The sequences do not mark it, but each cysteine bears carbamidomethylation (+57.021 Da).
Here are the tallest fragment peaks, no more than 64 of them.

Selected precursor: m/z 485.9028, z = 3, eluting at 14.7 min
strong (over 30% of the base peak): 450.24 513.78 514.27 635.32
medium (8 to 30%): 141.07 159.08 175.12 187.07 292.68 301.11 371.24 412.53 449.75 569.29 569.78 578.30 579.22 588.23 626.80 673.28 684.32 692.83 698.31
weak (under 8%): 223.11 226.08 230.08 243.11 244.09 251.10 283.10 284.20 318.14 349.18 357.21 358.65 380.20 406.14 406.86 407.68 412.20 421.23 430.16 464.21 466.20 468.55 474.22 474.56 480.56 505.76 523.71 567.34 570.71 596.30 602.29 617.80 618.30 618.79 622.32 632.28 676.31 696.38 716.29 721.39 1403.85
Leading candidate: ADNQGAGEQ(deam)GRPVR
Reliability: 55%
Lower-ranked matches: ADNQ(deam)GAGEQGRPVR - 40%
Protein match: Y-box-binding protein 1 (YBX1, P67809)
Protein positions: 221-234
Species: Homo sapiens
Explained peaks under the best match: {"a(2)+": 159.08, "y(1)+": 175.12, "b(2)+": 187.07, "int(DN)": 230.08, "int(NQ)": 243.11, "b(3)-H2O+": 283.10, "y(5)++": 292.68, "b(3)+": 301.11, "y(6)++": 357.21, "y(3)+": 371.24, "y(8)++": 450.24, "y(10)++": 514.27, "y(5)-NH3+": 567.34, "y(11)-H2O++": 569.29, "y(11)-NH3++": 569.78, "y(11)++": 578.30, "y(12)-NH3++": 626.80, "b(13)-H2O++": 632.28, "y(12)++": 635.32, "y(13)-NH3++": 684.32, "y(13)++": 692.83, "y(6)-NH3+": 696.38}

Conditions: This sample is of Homo sapiens origin. The peptide ions were fragmented by HCD.